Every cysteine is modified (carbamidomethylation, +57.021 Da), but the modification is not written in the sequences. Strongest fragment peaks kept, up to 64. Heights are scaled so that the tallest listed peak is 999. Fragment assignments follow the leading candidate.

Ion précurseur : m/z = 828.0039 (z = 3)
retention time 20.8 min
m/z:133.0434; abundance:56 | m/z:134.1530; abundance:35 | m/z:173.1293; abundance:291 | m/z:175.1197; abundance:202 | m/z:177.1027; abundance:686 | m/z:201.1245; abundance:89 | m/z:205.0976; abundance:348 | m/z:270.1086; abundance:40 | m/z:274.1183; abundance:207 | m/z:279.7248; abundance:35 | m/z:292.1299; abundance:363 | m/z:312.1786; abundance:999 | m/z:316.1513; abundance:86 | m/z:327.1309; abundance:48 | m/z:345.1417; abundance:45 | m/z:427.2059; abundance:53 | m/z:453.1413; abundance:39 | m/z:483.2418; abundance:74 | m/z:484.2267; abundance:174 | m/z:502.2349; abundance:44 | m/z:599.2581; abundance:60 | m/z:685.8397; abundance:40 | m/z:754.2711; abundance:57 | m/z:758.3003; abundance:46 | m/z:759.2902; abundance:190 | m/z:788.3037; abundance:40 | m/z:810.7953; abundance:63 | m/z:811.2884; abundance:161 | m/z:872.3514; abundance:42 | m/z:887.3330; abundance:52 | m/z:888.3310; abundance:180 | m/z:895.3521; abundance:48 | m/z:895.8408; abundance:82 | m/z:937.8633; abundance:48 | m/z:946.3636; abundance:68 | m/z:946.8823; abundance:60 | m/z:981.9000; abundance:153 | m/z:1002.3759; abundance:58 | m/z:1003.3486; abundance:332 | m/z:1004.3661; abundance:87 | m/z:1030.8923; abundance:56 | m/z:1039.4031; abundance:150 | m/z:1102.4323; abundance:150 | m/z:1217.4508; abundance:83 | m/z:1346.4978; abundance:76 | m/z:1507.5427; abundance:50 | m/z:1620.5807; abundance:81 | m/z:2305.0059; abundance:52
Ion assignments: 175.12 (y1 +R) | 312.18 (y2 +H) | 427.21 (y3 +N[Deamidated]) | 484.23 (y4 +G) | 599.26 (y5 +D) | 759.29 (y6 +C) | 888.33 (y7 +E) | 1003.35 (y8 +D) | 1102.43 (y9 +V) | 1217.45 (y10 +D) | 1346.50 (y11 +E) | 1620.58 (y13 +NC) | 810.80 (y13^2) | 895.84 (y15^2 +GL) | 946.36 (y16^2 +T) | 981.90 (y17^2 +A) | 1039.40 (y18^2 +D) | 205.10 (b2 +GF) | 292.13 (b3 +S) | 887.33 (y15-NH3^2) | 937.86 (y16-NH3^2) | 1030.89 (y18-NH3^2) | 274.12 (b3-H2O) | 502.23 (b5-H2O) | 177.10 (a2) | 173.13 (int. SL-CO) | 201.12 (int. SL) | 316.15 (int. SLD) | 345.14 (int. DATG) | 133.04 (immonium C(cam))
Call: GFSLDATGLNCEDVDECDGN[Deamidated]HR [0.99]
Mods: deamidation on N20; Molecular formula: C98H148N30O42S2; Monoisotopic mass: 2480.9809 Da; Mass error: +3.6 ppm; Matched intensity: 84%; Backbone bonds with an ion: 18 of 21; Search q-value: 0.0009; From protein: Fibrillin-2 (FBN2, P35556); Observed mass: 2480.990 Da; Residues the ladder does not order: G1-F2, G8-L9, N10-C11

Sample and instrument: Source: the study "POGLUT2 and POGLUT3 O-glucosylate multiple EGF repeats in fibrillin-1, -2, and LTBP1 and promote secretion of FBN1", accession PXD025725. organism=Homo sapiens. Conditions of this sample: strain: HEK293T; material: recombinant protein purified from conditioned medium; genotype: POGLUT2 and POGLUT3 double knockout; protein: FBN2 C-terminal fragment. Enzymatic digestion was performed using trypsin. Instrument = Q Exactive; fragmentation = HCD.